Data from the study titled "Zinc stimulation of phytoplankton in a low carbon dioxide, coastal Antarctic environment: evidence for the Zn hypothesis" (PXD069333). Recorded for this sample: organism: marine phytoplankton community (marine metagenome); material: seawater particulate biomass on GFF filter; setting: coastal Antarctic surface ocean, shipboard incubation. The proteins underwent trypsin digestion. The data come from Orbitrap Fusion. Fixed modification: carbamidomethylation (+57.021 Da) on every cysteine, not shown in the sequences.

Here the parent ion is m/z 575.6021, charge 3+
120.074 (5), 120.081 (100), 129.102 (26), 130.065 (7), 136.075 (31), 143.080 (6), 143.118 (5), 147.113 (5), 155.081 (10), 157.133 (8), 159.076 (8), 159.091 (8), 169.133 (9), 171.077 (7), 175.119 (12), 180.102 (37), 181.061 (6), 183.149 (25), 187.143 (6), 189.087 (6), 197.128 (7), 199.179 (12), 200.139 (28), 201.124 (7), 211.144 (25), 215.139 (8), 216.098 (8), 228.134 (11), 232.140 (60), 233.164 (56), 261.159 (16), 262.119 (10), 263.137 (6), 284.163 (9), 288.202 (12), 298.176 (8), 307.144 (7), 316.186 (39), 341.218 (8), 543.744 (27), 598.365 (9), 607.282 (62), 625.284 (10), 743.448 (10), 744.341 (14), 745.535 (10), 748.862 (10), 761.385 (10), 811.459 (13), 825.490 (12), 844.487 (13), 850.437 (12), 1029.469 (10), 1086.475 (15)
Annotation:
- y1+, 175.119
- y2+, 232.140
- y5+, 607.282
- y6+, 744.341
- y10+, 1086.475
- y10++, 543.744
- b2+, 261.159
- a2+, 233.164
- GP internal, 155.081
- NT internal, 216.098
- FN internal, 262.119
- immonium F, 120.081
- immonium Y, 136.075
ID: IFNTYGPGMHPYDGR
Estimated confidence: 99%
Theoretical neutral mass: 1723.7777 Da | Precursor mass error: +3.9 ppm | Bonds covered: 6 of 14 | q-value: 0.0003 | Observed mass: 1723.784 Da